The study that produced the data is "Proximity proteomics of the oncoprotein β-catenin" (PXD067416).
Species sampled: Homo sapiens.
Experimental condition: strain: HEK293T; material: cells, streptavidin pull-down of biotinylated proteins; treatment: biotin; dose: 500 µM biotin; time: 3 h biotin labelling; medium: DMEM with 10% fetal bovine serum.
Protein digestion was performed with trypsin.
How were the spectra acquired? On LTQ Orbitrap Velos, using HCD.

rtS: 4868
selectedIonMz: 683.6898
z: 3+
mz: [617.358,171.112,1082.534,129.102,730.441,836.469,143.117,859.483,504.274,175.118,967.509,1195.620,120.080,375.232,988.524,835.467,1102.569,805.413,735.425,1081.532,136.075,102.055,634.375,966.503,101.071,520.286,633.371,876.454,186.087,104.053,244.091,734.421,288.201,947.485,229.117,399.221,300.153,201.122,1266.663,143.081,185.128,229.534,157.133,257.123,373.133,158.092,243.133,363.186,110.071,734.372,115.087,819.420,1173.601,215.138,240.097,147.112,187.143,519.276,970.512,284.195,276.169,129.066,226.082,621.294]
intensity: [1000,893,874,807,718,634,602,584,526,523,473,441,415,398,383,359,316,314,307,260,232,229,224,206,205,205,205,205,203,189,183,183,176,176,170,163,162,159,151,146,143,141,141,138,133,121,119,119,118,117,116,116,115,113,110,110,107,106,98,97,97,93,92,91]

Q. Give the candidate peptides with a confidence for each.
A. GSNKSFLAAANEEILESIR
Certainty: 0.99
Competing matches: none found

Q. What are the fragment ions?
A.
102.055  imm(E)
120.080  imm(F)
158.092  y1-NH3
175.118  y1
257.123  internal-AAN
288.201  y2
373.133  internal-NEE
375.232  y3
504.274  y4
617.358  y5
621.294  b6
730.441  y6
734.372  b7
805.413  b8
859.483  y7
876.454  b9
947.485  b10
970.512  y8-H2O
988.524  y8
1102.569  y9
1173.601  y10

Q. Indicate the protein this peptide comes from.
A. Nucleosome-remodeling factor subunit BPTF (BPTF, Q12830), residues 543 to 561.